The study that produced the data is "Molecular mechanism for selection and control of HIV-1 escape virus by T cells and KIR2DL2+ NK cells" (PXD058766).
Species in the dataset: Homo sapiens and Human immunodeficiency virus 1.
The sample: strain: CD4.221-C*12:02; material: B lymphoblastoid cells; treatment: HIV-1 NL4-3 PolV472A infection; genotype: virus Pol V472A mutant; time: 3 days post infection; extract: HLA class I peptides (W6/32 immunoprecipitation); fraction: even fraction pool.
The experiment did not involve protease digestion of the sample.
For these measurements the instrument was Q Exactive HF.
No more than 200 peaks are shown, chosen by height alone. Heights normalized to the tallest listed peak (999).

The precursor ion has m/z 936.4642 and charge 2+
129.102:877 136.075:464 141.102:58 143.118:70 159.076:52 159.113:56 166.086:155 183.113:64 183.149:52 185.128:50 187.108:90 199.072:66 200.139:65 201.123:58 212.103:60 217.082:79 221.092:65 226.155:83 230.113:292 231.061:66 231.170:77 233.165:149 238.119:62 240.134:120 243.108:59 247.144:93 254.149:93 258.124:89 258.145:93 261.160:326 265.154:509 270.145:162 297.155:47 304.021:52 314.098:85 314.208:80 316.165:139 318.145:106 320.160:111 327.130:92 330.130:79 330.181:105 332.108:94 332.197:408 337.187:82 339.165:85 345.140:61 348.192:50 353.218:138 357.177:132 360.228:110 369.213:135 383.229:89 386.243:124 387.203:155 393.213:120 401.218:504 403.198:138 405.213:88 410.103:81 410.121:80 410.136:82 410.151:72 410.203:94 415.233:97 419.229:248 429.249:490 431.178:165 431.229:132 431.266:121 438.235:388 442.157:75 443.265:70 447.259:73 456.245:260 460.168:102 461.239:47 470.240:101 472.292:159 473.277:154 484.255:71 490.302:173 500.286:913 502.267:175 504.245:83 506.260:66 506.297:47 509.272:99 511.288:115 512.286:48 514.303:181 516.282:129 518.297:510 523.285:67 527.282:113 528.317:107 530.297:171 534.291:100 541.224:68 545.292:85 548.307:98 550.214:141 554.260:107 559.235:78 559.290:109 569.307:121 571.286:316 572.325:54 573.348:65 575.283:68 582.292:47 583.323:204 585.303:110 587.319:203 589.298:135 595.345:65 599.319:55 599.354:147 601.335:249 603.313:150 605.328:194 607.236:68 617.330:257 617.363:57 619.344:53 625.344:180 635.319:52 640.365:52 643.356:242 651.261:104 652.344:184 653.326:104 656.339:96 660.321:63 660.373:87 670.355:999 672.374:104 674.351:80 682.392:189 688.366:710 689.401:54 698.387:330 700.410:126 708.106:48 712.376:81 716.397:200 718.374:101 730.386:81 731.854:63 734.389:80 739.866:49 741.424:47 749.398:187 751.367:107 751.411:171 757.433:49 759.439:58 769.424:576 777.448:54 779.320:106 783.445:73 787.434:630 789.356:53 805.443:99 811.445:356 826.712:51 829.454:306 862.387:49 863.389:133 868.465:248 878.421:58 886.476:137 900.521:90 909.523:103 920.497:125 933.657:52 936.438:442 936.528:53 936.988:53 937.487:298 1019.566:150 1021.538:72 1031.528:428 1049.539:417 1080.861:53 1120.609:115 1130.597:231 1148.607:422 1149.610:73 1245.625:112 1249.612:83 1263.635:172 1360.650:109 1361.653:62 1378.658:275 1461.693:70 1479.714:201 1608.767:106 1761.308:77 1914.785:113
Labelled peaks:
  265.154 y2
  393.213 y3
  643.356 b5
  730.386 b6
  829.454 b7
  886.476 b8
  1049.539 b9
  1148.607 b10
  1263.635 b11
  1378.658 b12
  1479.714 b13
  247.144 y2-H2O
  625.344 b5-H2O
  712.376 b6-H2O
  811.445 b7-H2O
  868.465 b8-H2O
  1031.528 b9-H2O
  1130.597 b10-H2O
  1245.625 b11-H2O
  1360.650 b12-H2O
  1461.693 b13-H2O
  1021.538 a9
  1120.609 a10
  314.098 int DDT-H2O
  320.160 int VGY
  327.130 int DTQ-H2O
  330.130 int VDD
  330.181 int FIS-H2O
  332.108 int DDT
  345.140 int DTQ
  348.192 int FIS
  419.229 int VGYV
  431.178 int VDDT
  447.259 int FISV
  460.168 int DDTQ
  700.410 int PRFISV
  136.075 immonium Y
  1149.610 b10 iso1
  1361.653 b12-H2O iso1
Top candidate: EPRFISVGYVDDTQFV (confidence 0.99)
Mods: none | Formula: C86H126N20O27 | Mass error: +2.0 ppm | Matched intensity: 23% | Bonds covered: 10 of 15 | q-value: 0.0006 | Measured neutral mass: 1870.914 Da